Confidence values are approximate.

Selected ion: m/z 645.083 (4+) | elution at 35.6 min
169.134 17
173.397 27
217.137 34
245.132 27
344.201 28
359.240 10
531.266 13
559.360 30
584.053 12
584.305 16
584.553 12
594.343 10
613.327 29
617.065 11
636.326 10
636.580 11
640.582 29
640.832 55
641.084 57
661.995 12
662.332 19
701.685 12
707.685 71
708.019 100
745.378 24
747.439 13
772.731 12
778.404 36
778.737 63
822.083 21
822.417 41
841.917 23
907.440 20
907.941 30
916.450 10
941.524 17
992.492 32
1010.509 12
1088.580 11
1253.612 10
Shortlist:
- LMVIHGLMDENVHFGHTSSLIAR: 99%
Mods: none | Formula: C113H181N33O32S2 | Calculated monoisotopic mass: 2576.2992 Da | Matched intensity: 88% | Bonds covered: 15 of 22 | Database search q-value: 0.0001 | Measured neutral mass: 2576.303 Da
Peak identities:
y19^3 isotope	708.019
y19^3	707.685
y21^3 isotope	778.737
p-17^4 isotope	641.084
p-17^4	640.832
y22^3 isotope	822.417
y21^3	778.404
a2	217.137
y18^2	992.492
y16^2 isotope	907.941
y5	559.360
p-18^4	640.582
y11^2	613.327
b3	344.201
b2	245.132
b13^2	745.378
y15^2	841.917
y22^3	822.083
y16^2	907.440
y18^3 isotope	662.332
y9	941.524
y21^4 isotope	584.305
y7	747.439
y21^4 2nd isotope	584.553
y21^4	584.053
b9	1010.509
y18^3	661.995
y10	1088.580
y3	359.240
b11	1253.612
b5	594.343

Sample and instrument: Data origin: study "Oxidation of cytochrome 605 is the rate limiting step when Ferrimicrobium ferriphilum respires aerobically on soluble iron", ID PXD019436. Sample from Ferrimicrobium acidiphilum DSM 19497. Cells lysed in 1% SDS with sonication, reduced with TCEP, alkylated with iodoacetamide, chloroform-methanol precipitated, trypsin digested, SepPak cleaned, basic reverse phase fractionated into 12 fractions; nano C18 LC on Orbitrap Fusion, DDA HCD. The sample: run type: fraction series; strain: DSM 19497; material: cells; fraction: basic reverse phase fraction 04. Digestion: trypsin. Acquisition details: instrument Orbitrap Fusion, fragmentation HCD.